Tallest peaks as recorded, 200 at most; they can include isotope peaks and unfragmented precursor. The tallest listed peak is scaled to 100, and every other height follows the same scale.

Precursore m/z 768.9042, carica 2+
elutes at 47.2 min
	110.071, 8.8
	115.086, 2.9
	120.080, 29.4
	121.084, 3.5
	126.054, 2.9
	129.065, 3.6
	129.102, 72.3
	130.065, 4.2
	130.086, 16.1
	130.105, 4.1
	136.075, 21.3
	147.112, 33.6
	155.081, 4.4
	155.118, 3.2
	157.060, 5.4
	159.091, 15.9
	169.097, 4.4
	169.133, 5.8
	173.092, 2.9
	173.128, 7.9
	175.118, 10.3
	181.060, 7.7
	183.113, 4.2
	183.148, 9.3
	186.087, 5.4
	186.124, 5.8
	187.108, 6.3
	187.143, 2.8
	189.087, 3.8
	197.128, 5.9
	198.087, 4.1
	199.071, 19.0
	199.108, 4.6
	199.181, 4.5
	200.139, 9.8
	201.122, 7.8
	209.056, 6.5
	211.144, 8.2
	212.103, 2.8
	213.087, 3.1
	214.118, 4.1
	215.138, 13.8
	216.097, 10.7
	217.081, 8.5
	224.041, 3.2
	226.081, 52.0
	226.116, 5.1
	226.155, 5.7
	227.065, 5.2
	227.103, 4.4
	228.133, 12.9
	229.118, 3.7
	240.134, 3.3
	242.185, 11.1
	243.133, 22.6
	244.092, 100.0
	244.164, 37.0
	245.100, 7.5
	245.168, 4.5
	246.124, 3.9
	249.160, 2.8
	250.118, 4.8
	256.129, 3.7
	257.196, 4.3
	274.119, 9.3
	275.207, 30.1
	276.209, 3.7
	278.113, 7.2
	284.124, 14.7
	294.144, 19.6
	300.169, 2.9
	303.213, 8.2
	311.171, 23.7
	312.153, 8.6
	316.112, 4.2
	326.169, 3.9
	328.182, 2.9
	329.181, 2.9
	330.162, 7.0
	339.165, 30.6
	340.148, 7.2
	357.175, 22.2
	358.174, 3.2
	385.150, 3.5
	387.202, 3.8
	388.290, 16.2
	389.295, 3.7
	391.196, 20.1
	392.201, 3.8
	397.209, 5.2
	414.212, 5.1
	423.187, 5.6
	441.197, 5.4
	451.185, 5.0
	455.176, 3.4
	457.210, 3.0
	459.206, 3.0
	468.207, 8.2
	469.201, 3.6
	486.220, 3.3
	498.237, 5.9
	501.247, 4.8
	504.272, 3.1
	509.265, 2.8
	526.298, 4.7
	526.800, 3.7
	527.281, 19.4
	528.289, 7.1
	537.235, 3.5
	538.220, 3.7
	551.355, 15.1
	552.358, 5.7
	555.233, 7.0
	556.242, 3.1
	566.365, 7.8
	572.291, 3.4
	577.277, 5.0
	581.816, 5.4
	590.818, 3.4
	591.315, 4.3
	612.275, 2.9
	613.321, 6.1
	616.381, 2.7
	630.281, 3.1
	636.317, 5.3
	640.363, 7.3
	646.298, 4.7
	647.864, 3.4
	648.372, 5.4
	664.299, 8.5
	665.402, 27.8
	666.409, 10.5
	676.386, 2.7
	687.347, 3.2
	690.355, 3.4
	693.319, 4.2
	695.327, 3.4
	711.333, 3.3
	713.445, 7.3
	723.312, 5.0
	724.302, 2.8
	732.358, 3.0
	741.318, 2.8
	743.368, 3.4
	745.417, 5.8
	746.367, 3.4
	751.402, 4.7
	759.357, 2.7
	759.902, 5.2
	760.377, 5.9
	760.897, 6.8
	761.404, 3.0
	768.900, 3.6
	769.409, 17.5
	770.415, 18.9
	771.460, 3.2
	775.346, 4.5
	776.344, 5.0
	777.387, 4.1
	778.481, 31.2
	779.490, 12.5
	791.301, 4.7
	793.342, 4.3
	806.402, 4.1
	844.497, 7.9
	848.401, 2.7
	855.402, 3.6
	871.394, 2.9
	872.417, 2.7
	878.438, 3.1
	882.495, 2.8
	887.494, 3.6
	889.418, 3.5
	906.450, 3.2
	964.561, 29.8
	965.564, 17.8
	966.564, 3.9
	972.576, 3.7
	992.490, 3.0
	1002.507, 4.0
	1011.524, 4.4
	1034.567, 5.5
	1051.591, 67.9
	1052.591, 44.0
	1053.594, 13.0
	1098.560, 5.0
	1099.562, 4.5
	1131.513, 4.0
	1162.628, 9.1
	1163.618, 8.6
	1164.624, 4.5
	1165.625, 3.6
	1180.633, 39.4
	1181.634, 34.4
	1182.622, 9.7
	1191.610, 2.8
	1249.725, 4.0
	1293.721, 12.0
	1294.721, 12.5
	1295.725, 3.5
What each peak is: [(147.112, "y1 +K"), (275.207, "y2 +K"), (388.290, "y3 +L"), (551.355, "y4 +Y"), (665.402, "y5 +N"), (778.481, "y6 +L"), (964.561, "y7 +W"), (1051.591, "y8 +S"), (526.298, "y8++"), (1180.633, "y9 +E"), (590.818, "y9++"), (1293.721, "y10 +L"), (244.092, "b2 +EN"), (357.175, "b3 +L"), (486.220, "b4 +E"), (872.417, "b7 +SWL"), (129.102, "y1-H2O"), (130.086, "y1-NH3"), (257.196, "y2-H2O"), (648.372, "y5-NH3"), (1034.567, "y8-NH3"), (1162.628, "y9-H2O"), (581.816, "y9-H2O++"), (226.081, "b2-H2O"), (227.065, "b2-NH3"), (339.165, "b3-H2O"), (340.148, "b3-NH3"), (468.207, "b4-H2O"), (741.318, "b6-H2O"), (1131.513, "b9-H2O"), (216.097, "a2"), (329.181, "a3"), (759.902, "prec-H2O++"), (768.900, "prec++"), (189.087, "internal ES-CO"), (199.071, "internal ES-H2O"), (200.139, "internal NL-CO"), (215.138, "internal LE-CO"), (217.081, "internal ES"), (228.133, "internal NL"), (242.185, "internal LK"), (243.133, "internal LE"), (246.124, "internal SW-CO"), (250.118, "internal NY-CO"), (274.119, "internal SW"), (278.113, "internal NY"), (300.169, "internal WL"), (312.153, "internal LES-H2O"), (330.162, "internal LES"), (387.202, "internal SWL"), (391.196, "internal LNY"), (414.212, "internal WLN"), (501.247, "internal SWLN"), (577.277, "internal WLNY"), (136.075, "Y immonium"), (159.091, "W immonium"), (130.105, "y1-H2O isotope"), (276.209, "y2 isotope"), (389.295, "y3 isotope"), (392.201, "internal LNY isotope"), (526.800, "y8++ isotope"), (552.358, "y4 isotope"), (591.315, "y9++ isotope"), (666.409, "y5 isotope"), (779.490, "y6 isotope"), (965.564, "y7 isotope"), (966.564, "y7 2nd isotope"), (1052.591, "y8 isotope"), (1053.594, "y8 2nd isotope"), (1181.634, "y9 isotope"), (1294.721, "y10 isotope"), (1295.725, "y10 2nd isotope")]
Peptide call: ENLESWLNYLKK, near certain
Formula: C71H109N17O21; Calculated mass: 1535.7984 Da; Intensity explained: 60%; Cleavages seen: 10 of 11; Protein match: Guanine nucleotide-binding protein-like 3 (GNL3, Q9BVP2); Protein positions: 186-197; Protein's organism: Homo sapiens; Residues the ladder does not order: E1-N2

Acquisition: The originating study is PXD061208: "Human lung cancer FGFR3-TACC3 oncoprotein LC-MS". organism=Homo sapiens. Experimental condition: strain: A549; material: cell lysate immunoprecipitate; genotype: FGFR3 overexpression; extract: anti-FLAG immunoprecipitation. Proteins were proteolysed with trypsin. Instrument = Orbitrap Exploris 480; fragmentation = HCD.